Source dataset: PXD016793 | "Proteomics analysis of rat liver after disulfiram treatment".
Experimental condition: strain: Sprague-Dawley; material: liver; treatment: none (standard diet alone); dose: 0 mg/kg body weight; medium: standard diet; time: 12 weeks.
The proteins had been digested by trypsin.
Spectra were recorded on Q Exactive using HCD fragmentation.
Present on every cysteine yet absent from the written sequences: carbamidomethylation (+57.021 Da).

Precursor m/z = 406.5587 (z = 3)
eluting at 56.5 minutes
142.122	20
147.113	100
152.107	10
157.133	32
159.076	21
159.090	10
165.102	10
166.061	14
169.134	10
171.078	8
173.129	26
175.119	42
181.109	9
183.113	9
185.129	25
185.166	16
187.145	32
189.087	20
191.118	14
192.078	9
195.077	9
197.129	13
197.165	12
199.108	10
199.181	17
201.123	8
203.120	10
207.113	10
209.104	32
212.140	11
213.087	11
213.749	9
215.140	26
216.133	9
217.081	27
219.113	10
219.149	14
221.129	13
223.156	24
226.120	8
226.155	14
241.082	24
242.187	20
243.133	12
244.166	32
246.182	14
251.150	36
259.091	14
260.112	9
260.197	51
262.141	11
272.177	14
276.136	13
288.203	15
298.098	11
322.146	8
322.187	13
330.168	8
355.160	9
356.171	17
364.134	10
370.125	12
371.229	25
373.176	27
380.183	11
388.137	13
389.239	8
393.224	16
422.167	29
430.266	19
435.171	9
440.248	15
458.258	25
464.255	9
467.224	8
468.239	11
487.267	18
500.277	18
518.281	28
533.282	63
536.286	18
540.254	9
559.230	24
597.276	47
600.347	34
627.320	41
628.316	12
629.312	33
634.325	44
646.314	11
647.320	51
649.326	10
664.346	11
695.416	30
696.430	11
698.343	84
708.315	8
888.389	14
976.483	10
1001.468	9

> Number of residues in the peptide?
Residues: 10.

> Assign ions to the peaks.
147.113  y1
242.187  b2
260.197  y2
330.168  internal SEI
370.125  internal EEE-H2O
371.229  y3-H2O
388.137  internal EEE
389.239  y3
430.266  a4
440.248  b4-H2O
458.258  b4
500.277  y4-H2O
518.281  y4
536.286  b9 2+
629.312  y5-H2O
647.320  y5
976.483  y8

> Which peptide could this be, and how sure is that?
IKSEIEEELK
How sure: secure, 99%

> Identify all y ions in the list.
y1, y2, y3, y4, y5 and y8.

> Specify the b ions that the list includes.
b2, b4 and b9.

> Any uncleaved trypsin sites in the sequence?
The number of missed sites is 1: after K2.